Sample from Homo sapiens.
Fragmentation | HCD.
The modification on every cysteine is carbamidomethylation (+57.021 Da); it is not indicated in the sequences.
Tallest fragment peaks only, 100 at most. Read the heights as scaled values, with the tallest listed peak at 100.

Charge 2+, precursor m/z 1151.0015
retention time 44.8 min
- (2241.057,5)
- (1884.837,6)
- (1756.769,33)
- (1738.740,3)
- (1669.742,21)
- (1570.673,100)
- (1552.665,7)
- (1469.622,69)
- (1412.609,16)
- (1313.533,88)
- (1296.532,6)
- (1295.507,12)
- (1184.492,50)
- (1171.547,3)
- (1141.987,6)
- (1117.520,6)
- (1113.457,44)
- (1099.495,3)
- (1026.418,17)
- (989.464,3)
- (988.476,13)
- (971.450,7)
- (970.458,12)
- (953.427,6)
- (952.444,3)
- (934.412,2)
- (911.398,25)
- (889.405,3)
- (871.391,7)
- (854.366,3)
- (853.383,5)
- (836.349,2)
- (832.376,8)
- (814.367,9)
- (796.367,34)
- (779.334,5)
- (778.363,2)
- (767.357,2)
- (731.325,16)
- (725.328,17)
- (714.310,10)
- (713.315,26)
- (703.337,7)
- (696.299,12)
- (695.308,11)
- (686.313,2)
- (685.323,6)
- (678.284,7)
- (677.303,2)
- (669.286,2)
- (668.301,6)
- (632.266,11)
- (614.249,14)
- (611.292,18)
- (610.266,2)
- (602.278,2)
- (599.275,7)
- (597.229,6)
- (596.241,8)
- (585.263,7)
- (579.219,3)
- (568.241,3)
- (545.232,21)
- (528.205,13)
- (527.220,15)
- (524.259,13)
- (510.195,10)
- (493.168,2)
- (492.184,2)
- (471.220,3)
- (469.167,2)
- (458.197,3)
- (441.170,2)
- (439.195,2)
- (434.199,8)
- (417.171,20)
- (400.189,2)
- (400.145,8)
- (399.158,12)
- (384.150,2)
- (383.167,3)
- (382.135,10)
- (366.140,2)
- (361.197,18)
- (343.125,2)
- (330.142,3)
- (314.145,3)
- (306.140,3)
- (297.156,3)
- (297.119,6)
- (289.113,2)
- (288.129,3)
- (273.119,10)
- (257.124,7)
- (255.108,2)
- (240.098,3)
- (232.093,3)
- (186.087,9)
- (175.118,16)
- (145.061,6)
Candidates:
  SGSGQQSVTGVEASDDANSYWR 0.99
PTMs: none; Chemical formula: C94H141N29O39; Theoretical neutral mass: 2299.9941 Da; Bond coverage: 20 of 21; Protein match: Stromal cell-derived factor 2-like protein 1 (SDF2L1, Q9HCN8); Location: 62-83; Organism: Homo sapiens; Precursor neutral mass: 2299.988 Da; Stretches of unproven order: S1-G2
Matched peaks: {"b2": 145.06, "y1": 175.12, "internal GQ": 186.09, "b3": 232.09, "internal SGQ-H2O": 255.11, "internal QQ": 257.12, "internal SGQ": 273.12, "b4": 289.11, "internal GQQ": 314.15, "internal GSGQ": 330.14, "y2": 361.20, "b5-H2O": 399.16, "b5-NH3": 400.15, "b5": 417.17, "y3": 524.26, "b6-H2O": 527.22, "b6-NH3": 528.21, "b6": 545.23, "y4": 611.29, "b7-H2O": 614.25, "b7": 632.27, "a8": 703.34, "b8-H2O": 713.32, "b8-NH3": 714.31, "y5": 725.33, "b8": 731.33, "y6-H2O": 778.36, "y6": 796.37, "b9-H2O": 814.37, "b9": 832.38, "b10-H2O": 871.39, "b10": 889.41, "y7": 911.40, "y17-NH3²⁺": 934.41, "b11-H2O": 970.46, "b11-NH3": 971.45, "b11": 988.48, "y8": 1026.42, "b12-H2O": 1099.50, "y9": 1113.46, "b12": 1117.52, "prec-H2O²⁺": 1141.99, "y10": 1184.49, "y11": 1313.53, "y12": 1412.61, "y13": 1469.62, "y14-H2O": 1552.67, "y14": 1570.67, "y15": 1669.74, "y16": 1756.77, "y17": 1884.84}